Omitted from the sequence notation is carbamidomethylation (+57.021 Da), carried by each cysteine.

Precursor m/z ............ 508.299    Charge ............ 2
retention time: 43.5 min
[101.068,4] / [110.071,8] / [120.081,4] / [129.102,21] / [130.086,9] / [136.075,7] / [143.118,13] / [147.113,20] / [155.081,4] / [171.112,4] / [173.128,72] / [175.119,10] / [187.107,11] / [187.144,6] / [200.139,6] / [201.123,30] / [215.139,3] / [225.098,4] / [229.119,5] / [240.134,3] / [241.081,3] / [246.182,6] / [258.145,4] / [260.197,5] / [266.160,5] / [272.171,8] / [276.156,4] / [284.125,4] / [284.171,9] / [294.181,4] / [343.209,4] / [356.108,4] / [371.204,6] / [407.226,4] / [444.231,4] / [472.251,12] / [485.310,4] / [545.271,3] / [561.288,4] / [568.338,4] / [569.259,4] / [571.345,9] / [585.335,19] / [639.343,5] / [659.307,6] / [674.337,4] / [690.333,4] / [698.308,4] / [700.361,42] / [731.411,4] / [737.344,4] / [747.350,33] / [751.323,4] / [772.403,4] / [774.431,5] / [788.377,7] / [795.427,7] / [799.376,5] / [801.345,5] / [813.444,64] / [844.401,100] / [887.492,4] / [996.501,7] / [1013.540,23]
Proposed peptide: KGVYGPPLGK
Chance of being right: 0.90
Modifications: none | Formula: C48H78N12O12 | Calculated monoisotopic mass: 1014.5862 Da | Explained intensity: 22% | Cleavages seen: 4 of 9 | Measured neutral mass: 1014.583 Da
Matched peaks: 129.102 (y1-H2O) | 130.086 (y1-NH3) | 136.075 (immonium Y) | 147.113 (y1) | 187.107 (y2-NH3) | 407.226 (y8-NH3^2) | 568.338 (y6) | 731.411 (y7) | 795.427 (b8-NH3) | 813.444 (y8-NH3) | 887.492 (y9)
Further peaks fit a co-eluting peptide: TVIDITSHK, 2+, precursor 507.28. Ions: 201.123 (b2) | 284.171 (y2) | 371.204 (y3) | 472.251 (y4) | 585.335 (y5) | 700.361 (y6)

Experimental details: Sample details: organism: Cuerna striata; material: spermatostyles (pooled from several males); extract: SDS-PAGE gel slice, in-gel tryptic digest; fraction: gel slice 2. Cleaved with trypsin. MS instrument: Orbitrap Fusion Lumos.